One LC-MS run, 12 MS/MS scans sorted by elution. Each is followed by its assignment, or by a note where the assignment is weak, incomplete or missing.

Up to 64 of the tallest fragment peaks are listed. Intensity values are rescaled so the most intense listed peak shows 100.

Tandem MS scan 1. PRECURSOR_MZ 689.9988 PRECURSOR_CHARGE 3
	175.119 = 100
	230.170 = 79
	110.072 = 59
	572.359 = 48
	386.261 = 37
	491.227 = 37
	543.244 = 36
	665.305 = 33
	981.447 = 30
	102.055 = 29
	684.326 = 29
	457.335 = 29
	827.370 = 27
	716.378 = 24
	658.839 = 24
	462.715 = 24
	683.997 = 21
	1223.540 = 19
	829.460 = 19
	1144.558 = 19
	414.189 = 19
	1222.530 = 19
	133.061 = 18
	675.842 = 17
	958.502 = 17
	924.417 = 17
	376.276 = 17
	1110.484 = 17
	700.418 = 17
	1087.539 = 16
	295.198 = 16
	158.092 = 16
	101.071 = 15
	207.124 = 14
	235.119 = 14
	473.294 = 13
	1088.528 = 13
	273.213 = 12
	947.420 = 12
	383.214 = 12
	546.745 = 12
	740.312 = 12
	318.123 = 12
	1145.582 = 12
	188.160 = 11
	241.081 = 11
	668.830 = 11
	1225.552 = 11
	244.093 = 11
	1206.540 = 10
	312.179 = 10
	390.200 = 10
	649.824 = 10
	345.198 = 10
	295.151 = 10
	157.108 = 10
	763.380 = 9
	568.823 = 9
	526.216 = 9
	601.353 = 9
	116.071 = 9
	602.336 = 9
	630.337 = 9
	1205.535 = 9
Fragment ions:
m/z 175.119: y1
m/z 312.179: y2
m/z 383.214: y3
m/z 543.244: y4
m/z 827.370: y6
m/z 414.189: y6(2+)
m/z 924.417: y7
m/z 462.715: y7(2+)
m/z 981.447: y8
m/z 491.227: y8(2+)
m/z 1110.484: y9
m/z 457.335: b2
m/z 572.359: b3
m/z 700.418: b4
m/z 829.460: b5
m/z 958.502: b6
m/z 1087.539: b7
m/z 1144.558: b8
m/z 763.380: b11(2+)
m/z 157.108: y1-H2O
m/z 158.092: y1-NH3
m/z 295.151: y2-NH3
m/z 526.216: y4-NH3
m/z 546.745: y9-H2O(2+)
m/z 740.312: y12-NH3(2+)
m/z 683.997: p-H2O(3+)
m/z 684.326: p-NH3(3+)
m/z 207.124: internal-PH-CO
m/z 235.119: internal-PH
m/z 244.093: internal-DQ
m/z 473.294: internal-K[+229.1629]D
m/z 601.353: internal-K[+229.1629]DQ
m/z 101.071: immonium Q
m/z 102.055: immonium E
m/z 110.072: immonium H
m/z 230.170: tag ion
Top candidate: VK[+229.1629]DQEEEGPHFC[+57.0215]AHR, firm, 99%
From protein: Galectin-3-binding protein (CANT1, A0A8C0RWJ2)

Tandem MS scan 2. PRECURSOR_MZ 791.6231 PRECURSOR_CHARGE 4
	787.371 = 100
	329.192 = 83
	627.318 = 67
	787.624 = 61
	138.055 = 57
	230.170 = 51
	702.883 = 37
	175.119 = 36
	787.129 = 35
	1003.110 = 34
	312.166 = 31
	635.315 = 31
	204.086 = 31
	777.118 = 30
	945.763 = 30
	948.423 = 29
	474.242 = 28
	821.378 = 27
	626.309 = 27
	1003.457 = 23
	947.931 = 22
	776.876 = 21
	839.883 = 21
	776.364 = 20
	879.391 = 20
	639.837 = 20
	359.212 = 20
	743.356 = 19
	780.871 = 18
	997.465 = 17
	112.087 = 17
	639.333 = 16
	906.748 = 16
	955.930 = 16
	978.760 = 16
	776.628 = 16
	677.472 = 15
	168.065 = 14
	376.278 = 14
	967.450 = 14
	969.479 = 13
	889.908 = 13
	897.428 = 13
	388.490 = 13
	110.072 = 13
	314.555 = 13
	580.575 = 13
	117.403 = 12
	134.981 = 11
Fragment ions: none
Top candidate: no confident match

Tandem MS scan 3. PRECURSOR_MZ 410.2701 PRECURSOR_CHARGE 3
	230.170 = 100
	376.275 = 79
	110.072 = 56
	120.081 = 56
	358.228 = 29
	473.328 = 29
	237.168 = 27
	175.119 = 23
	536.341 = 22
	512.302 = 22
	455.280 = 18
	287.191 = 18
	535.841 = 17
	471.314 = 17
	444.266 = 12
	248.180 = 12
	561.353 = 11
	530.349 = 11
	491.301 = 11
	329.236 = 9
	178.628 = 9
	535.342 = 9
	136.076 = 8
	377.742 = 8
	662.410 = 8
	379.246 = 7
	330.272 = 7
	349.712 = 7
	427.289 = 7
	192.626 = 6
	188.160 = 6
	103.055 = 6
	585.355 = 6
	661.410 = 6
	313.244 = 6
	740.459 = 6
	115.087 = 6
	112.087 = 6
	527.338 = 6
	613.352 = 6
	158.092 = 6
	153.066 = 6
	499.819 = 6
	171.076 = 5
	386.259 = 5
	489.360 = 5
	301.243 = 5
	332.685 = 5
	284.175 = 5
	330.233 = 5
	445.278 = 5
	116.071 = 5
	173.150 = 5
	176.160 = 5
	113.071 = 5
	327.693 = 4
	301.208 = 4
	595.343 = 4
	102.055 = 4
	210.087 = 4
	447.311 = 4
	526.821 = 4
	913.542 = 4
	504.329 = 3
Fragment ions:
m/z 376.275: y1
m/z 473.328: y2
m/z 237.168: y2(2+)
m/z 379.246: y5(2+)
m/z 287.191: b1
m/z 358.228: b2
m/z 471.314: b3
m/z 740.459: y5-NH3
m/z 330.233: a2
m/z 112.087: immonium R-NH3
m/z 230.170: tag ion
Top candidate: [+229.1629]-GALAGRPK[+229.1629] as its M+1 isotope, good, 95%
From protein: Cytosol aminopeptidase domain-containing protein (A0A8C0NT55)

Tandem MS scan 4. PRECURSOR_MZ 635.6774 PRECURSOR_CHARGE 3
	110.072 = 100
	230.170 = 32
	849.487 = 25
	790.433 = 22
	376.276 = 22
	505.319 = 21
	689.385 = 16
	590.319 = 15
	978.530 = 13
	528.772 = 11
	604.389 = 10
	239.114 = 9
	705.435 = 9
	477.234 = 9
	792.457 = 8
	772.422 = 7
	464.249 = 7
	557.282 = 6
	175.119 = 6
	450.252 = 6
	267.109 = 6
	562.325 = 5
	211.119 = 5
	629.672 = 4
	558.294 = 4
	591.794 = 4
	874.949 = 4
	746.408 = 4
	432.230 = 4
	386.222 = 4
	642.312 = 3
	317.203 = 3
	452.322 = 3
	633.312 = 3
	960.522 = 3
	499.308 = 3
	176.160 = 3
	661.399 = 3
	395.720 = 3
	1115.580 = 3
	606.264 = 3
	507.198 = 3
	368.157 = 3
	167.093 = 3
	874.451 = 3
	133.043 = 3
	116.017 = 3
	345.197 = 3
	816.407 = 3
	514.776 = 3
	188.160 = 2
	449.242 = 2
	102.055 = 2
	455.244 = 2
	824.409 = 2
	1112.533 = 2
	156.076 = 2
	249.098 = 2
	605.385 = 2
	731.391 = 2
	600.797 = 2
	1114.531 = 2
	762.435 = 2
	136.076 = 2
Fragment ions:
m/z 376.276: y1
m/z 505.319: y2
m/z 604.389: y3
m/z 705.435: y4
m/z 849.487: y6
m/z 978.530: y7
m/z 1115.580: y8
m/z 558.294: y8(2+)
m/z 317.203: b1
m/z 477.234: b2
m/z 590.319: b3
m/z 689.385: b4
m/z 790.433: b5
m/z 464.249: b6(2+)
m/z 528.772: b7(2+)
m/z 557.282: b8(2+)
m/z 600.797: b9(2+)
m/z 960.522: y7-H2O
m/z 772.422: b5-H2O
m/z 455.244: b6-H2O(2+)
m/z 591.794: b9-H2O(2+)
m/z 642.312: b10-H2O(2+)
m/z 449.242: a2
m/z 562.325: a3
m/z 762.435: a5
m/z 629.672: p-H2O(3+)
m/z 211.119: internal-TH-CO
m/z 239.114: internal-TH
m/z 249.098: internal-HE-H2O
m/z 267.109: internal-HE
m/z 368.157: internal-THE
m/z 102.055: immonium E
m/z 110.072: immonium H
m/z 133.043: immonium C(cam)
m/z 230.170: tag ion
Top candidate: [+229.1629]-SC[+57.0215]LVTHEGSTVEK[+229.1629], firm, 99%

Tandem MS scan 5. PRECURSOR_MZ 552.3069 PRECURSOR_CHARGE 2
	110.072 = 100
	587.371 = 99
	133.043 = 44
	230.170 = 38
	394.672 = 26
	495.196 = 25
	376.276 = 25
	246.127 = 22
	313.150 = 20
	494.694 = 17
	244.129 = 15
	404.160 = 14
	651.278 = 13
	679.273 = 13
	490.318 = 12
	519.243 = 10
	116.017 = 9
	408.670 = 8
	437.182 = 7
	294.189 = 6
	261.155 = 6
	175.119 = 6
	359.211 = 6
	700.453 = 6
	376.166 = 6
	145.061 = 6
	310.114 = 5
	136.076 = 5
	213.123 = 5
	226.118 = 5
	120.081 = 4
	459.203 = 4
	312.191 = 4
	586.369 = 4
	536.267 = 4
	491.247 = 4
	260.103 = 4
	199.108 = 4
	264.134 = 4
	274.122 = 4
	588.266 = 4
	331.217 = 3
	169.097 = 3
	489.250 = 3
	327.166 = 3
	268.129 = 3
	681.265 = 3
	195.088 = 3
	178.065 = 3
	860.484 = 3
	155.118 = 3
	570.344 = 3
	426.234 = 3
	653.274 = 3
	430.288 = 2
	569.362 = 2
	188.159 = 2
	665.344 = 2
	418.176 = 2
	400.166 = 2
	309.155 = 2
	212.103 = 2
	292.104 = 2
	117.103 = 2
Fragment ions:
m/z 376.276: y1
m/z 490.318: y2
m/z 587.371: y3
m/z 700.453: y4
m/z 860.484: y5
m/z 145.061: b2
m/z 244.129: b3
m/z 404.160: b4
m/z 569.362: y3-H2O
m/z 570.344: y3-NH3
m/z 226.118: b3-H2O
m/z 376.166: a4
m/z 133.043: immonium C(cam)
m/z 230.170: tag ion
Top candidate: SGVC[+57.0215]IPNK[+229.1629], firm, 99%
From protein: Complement factor I (CFI, A0A8I3Q318)

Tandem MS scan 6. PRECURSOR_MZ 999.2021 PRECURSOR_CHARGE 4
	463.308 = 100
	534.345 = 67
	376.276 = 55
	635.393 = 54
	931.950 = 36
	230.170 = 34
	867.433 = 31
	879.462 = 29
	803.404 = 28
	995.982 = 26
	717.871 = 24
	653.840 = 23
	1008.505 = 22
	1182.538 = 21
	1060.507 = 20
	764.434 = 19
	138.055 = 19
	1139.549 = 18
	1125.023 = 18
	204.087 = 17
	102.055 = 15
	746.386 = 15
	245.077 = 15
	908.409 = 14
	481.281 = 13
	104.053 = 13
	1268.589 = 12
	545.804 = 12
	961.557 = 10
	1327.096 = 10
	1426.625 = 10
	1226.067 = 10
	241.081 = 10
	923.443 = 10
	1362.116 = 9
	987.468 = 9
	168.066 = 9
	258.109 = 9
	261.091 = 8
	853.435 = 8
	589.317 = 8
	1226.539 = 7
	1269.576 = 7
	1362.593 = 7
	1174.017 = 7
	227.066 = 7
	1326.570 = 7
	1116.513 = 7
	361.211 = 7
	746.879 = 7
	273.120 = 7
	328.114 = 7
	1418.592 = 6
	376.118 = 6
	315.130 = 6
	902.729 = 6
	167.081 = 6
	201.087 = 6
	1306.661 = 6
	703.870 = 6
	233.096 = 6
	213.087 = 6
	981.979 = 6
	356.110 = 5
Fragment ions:
m/z 376.276: y1
m/z 463.308: y2
m/z 534.345: y3
m/z 635.393: y4
m/z 764.434: y5
m/z 879.462: y6
m/z 1008.505: y7
m/z 1139.549: y8
m/z 1268.589: y9
m/z 908.409: y28(4+)
m/z 361.211: b1
m/z 961.557: b4
m/z 481.281: b4(2+)
m/z 545.804: b5(2+)
m/z 589.317: b6(2+)
m/z 1306.661: b7
m/z 653.840: b7(2+)
m/z 717.871: b8(2+)
m/z 746.386: b9(2+)
m/z 803.404: b10(2+)
m/z 867.433: b11(2+)
m/z 931.950: b12(2+)
m/z 995.982: b13(2+)
m/z 1060.507: b14(2+)
m/z 1125.023: b15(2+)
m/z 1182.538: b16(2+)
m/z 1226.067: b17(2+)
m/z 1269.576: b18(2+)
m/z 1362.116: b20(2+)
m/z 1426.625: b21(2+)
m/z 923.443: b12-NH3(2+)
m/z 987.468: b13-NH3(2+)
m/z 1116.513: b15-NH3(2+)
m/z 1174.017: b16-NH3(2+)
m/z 201.087: internal-AE
m/z 227.066: internal-DE-H2O
m/z 233.096: internal-EM-CO
m/z 245.077: internal-DE
m/z 258.109: internal-EQ
m/z 261.091: internal-EM
m/z 273.120: internal-SNA
m/z 315.130: internal-EQG
m/z 376.118: internal-MED
m/z 102.055: immonium E
m/z 104.053: immonium M
m/z 230.170: tag ion
Top candidate: [+229.1629]-MQK[+229.1629]DESEQGNQEQEEDSSNAEMEDETASK[+229.1629] as its M+3 isotope, fair, 70% or [+229.1629]-MQK[+229.1629]DESEQGNQEQEEDSSN[+0.9840]AEMEDETASK[+229.1629] as its M+2 isotope, speculative, 25%
A deamidated peptide is hard to tell from a heavier isotope of the unmodified one.
From protein: SPARC (SPARCL1, A0A8P0PH25)

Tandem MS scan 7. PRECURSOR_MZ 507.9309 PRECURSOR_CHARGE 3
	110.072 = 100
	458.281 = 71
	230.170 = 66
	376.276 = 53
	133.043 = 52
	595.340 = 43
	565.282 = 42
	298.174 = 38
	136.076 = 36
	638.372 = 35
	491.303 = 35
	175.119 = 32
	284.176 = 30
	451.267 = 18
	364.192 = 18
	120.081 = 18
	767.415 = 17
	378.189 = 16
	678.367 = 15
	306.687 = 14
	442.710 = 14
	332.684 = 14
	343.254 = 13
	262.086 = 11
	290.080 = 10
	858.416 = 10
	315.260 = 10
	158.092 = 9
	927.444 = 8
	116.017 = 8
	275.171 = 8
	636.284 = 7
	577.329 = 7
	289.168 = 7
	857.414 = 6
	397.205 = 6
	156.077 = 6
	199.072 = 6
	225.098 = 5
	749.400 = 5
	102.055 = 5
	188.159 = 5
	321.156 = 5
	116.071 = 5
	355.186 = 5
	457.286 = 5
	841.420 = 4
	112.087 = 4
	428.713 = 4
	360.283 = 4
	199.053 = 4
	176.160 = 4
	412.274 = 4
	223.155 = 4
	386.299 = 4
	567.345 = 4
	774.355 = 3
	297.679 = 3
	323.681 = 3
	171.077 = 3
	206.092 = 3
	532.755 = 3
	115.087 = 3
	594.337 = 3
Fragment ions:
m/z 376.276: y1
m/z 491.303: y2
m/z 638.372: y3
m/z 767.415: y4
m/z 927.444: y5
m/z 532.755: y6(2+)
m/z 343.254: b1
m/z 458.281: b2
m/z 595.340: b3
m/z 298.174: b3(2+)
m/z 378.189: b4(2+)
m/z 442.710: b5(2+)
m/z 749.400: y4-H2O
m/z 577.329: b3-H2O
m/z 289.168: b3-H2O(2+)
m/z 315.260: a1
m/z 567.345: a3
m/z 262.086: internal-C[+57.0215]E-CO
m/z 290.080: internal-C[+57.0215]E
m/z 102.055: immonium E
m/z 110.072: immonium H
m/z 120.081: immonium F
m/z 133.043: immonium C(cam)
m/z 230.170: tag ion
Top candidate: [+229.1629]-IN[+0.9840]HC[+57.0215]EFDK[+229.1629], firm, 99%

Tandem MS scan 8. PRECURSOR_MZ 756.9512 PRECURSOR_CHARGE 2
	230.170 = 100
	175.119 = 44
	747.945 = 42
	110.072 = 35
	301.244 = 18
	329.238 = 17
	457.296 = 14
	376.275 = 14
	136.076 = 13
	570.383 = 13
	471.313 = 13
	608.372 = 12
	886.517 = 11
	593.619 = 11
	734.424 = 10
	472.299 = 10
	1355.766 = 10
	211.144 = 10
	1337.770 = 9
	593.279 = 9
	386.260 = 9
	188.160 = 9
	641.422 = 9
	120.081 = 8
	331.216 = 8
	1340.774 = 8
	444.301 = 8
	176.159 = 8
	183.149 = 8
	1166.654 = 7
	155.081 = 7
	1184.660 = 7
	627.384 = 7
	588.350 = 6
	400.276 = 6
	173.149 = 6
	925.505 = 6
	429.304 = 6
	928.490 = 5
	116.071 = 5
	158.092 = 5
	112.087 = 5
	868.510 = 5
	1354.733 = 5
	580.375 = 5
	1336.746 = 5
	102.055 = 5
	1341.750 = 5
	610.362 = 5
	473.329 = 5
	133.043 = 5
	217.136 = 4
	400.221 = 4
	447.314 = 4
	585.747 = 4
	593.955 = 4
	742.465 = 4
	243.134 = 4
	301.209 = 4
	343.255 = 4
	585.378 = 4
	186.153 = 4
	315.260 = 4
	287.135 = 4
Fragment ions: none
Top candidate: no peptide assigned

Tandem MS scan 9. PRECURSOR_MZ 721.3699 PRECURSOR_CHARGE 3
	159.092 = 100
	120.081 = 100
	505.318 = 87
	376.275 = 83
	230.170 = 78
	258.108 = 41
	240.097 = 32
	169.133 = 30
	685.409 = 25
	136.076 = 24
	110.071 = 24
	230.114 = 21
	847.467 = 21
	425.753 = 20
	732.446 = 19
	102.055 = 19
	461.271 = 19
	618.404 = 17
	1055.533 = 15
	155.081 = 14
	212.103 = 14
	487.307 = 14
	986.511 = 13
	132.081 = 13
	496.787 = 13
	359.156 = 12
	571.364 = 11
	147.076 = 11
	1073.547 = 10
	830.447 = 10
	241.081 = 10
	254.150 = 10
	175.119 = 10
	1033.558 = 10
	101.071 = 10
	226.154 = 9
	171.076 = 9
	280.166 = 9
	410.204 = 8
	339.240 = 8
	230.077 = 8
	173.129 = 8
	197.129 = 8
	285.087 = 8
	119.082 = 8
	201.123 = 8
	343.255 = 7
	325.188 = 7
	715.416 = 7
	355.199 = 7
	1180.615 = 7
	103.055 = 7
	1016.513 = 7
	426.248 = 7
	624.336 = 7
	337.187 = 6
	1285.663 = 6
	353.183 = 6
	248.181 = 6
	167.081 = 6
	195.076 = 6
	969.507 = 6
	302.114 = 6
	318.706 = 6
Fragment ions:
m/z 376.275: y1
m/z 505.318: y2
m/z 618.404: y3
m/z 732.446: y4
m/z 847.467: y5
m/z 1033.558: y6
m/z 1180.615: y7
m/z 258.108: b2
m/z 624.336: b6
m/z 487.307: y2-H2O
m/z 715.416: y4-NH3
m/z 830.447: y5-NH3
m/z 240.097: b2-H2O
m/z 241.081: b2-NH3
m/z 353.183: b3-H2O
m/z 410.204: b4-H2O
m/z 102.055: a1
m/z 230.114: a2
m/z 155.081: internal-GP
m/z 169.133: internal-PV-CO
m/z 173.129: internal-VT-CO
m/z 197.129: internal-PV
m/z 201.123: internal-VT
m/z 230.077: internal-DN
m/z 254.150: internal-GPV
m/z 302.114: internal-WD
m/z 355.199: internal-GPVT
m/z 359.156: internal-TQE
m/z 101.071: immonium Q
m/z 120.081: immonium F
m/z 159.092: immonium W
m/z 230.170: tag ion
Top candidate: EQIGPVTQEFWDNLEK[+229.1629], good, 90% or EQLGPVTQEFWDNLEK[+229.1629], speculative, 10%
I/L variants: identical fragment masses.

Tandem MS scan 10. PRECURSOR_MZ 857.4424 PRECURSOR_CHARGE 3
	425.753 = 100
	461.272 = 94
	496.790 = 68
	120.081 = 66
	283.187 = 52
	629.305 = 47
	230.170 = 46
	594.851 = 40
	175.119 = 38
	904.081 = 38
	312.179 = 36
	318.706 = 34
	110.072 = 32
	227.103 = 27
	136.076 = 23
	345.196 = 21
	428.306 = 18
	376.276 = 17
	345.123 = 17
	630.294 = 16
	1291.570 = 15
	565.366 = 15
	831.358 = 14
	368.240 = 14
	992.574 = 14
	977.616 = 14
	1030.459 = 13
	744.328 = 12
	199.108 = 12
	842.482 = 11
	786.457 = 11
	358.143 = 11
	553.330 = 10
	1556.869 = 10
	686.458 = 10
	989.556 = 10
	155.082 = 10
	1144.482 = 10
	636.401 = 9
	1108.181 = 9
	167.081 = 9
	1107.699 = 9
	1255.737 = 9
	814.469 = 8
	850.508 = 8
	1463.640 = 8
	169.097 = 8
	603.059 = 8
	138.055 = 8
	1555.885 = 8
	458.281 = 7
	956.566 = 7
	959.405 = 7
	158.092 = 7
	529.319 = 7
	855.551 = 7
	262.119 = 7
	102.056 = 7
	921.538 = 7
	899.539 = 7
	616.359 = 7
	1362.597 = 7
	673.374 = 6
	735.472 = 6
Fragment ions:
m/z 175.119: y1
m/z 629.305: y5
m/z 744.328: y6
m/z 831.358: y7
m/z 1030.459: y9
m/z 1291.570: y11
m/z 1362.597: y12
m/z 428.306: b2
m/z 565.366: b3
m/z 283.187: b3(2+)
m/z 636.401: b4
m/z 318.706: b4(2+)
m/z 735.472: b5
m/z 368.240: b5(2+)
m/z 425.753: b6(2+)
m/z 921.538: b7
m/z 461.272: b7(2+)
m/z 992.574: b8
m/z 496.790: b8(2+)
m/z 553.330: b9(2+)
m/z 158.092: y1-NH3
m/z 594.851: b10-H2O(2+)
m/z 262.119: internal-FN
m/z 110.072: immonium H
m/z 120.081: immonium F
m/z 136.076: immonium Y
m/z 230.170: tag ion
Top candidate: [+229.1629]-VVHAVDAALTAFNAQSN[+0.9840]GSYFR as its M+2 isotope, good, 90%
From protein: Alpha-2-HS-glycoprotein (AHSG, A0A8C0P2U0)

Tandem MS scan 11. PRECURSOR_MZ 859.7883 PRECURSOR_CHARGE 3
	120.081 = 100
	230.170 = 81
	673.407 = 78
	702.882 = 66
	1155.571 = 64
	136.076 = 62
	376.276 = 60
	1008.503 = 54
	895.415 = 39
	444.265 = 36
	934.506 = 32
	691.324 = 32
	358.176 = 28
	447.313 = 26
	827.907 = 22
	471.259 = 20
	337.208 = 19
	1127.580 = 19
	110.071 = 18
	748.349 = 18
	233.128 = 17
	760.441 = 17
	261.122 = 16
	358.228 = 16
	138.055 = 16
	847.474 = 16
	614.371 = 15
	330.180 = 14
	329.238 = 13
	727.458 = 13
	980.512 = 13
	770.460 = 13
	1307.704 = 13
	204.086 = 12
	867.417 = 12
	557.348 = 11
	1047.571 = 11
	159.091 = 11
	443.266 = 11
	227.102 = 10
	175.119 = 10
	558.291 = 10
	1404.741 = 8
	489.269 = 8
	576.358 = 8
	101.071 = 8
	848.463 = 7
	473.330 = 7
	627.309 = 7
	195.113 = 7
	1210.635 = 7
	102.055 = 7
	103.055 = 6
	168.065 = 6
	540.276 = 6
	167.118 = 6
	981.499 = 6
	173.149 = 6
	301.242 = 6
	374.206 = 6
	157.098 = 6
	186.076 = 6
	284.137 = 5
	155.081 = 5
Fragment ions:
m/z 376.276: y1
m/z 447.313: y2
m/z 576.358: y3
m/z 673.407: y4
m/z 337.208: y4(2+)
m/z 760.441: y5
m/z 847.474: y6
m/z 934.506: y7
m/z 1307.704: y10
m/z 1404.741: y11
m/z 702.882: y11(2+)
m/z 358.228: b1
m/z 167.118: internal-PP-CO
m/z 195.113: internal-PP
m/z 227.102: internal-PE
m/z 233.128: internal-PY-CO
m/z 261.122: internal-PY
m/z 358.176: internal-PPY
m/z 374.206: internal-PYL
m/z 471.259: internal-PPYL
m/z 558.291: internal-PPYLS
m/z 101.071: immonium Q
m/z 102.055: immonium E
m/z 120.081: immonium F
m/z 136.076: immonium Y
m/z 230.170: tag ion
Top candidate: [+229.1629]-QM[+15.9949]SNGFLFPPYLSSSPEAK[+229.1629] as its M+3 isotope, tentative, 55% or [+229.1629]-QMSNGFLFP[+15.9949]PYLSSSPEAK[+229.1629] as its M+3 isotope, tentative, 40%
Same sequence; the site is what is uncertain.
From protein: Autotaxin (ENPP2, A0A8C0YTW1)

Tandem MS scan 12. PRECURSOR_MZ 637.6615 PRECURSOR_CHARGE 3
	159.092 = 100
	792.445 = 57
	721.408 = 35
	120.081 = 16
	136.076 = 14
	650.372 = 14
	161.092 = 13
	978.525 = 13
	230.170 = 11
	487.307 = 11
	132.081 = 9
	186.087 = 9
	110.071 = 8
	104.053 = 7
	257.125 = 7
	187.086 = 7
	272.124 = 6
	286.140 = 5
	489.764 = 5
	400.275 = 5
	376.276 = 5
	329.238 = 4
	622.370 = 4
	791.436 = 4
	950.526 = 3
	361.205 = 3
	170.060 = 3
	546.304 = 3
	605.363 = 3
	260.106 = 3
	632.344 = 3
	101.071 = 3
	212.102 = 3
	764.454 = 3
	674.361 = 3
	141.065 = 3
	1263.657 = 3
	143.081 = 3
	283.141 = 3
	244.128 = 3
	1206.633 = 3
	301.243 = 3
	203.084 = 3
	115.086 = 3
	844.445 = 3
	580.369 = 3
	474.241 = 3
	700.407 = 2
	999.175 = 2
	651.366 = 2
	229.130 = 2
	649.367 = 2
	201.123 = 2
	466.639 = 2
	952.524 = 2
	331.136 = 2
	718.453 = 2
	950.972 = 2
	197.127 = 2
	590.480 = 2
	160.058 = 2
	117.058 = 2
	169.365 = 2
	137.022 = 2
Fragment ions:
m/z 161.092: y2
m/z 329.238: b1
m/z 400.275: b2
m/z 487.307: b3
m/z 650.372: b4
m/z 721.408: b5
m/z 792.445: b6
m/z 978.525: b7
m/z 1206.633: b9
m/z 1263.657: b10
m/z 143.081: y2-H2O
m/z 301.243: a1
m/z 764.454: a6
m/z 950.526: a7
m/z 186.087: internal-AGG
m/z 203.084: internal-MA
m/z 257.125: internal-AGGA
m/z 260.106: internal-MAG
m/z 272.124: internal-DGV
m/z 286.140: internal-IDG
m/z 104.053: immonium M
m/z 136.076: immonium Y
m/z 159.092: immonium W
m/z 230.170: tag ion
Top candidate: [+229.1629]-VASYAAWIDGVMAGGAAA as its M+1 isotope, firm, 99%
From protein: Complement factor D (CFD, A0A8C0S7R6)

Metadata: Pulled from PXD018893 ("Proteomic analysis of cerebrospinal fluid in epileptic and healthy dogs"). In terms of species, the sample is from Canis lupus familiaris. Cerebrospinal fluid proteomes of healthy dogs, dogs with idiopathic epilepsy with or without antiepileptic medication, and dogs with seizures due to structural brain abnormalities were compared. Individual samples were TMT-labelled and multiplexed with a pooled internal standard. Conditions of this sample: material: cerebrospinal fluid. The protein sample was treated with trypsin for digestion. The experiment used Q Exactive Plus as its mass spectrometer.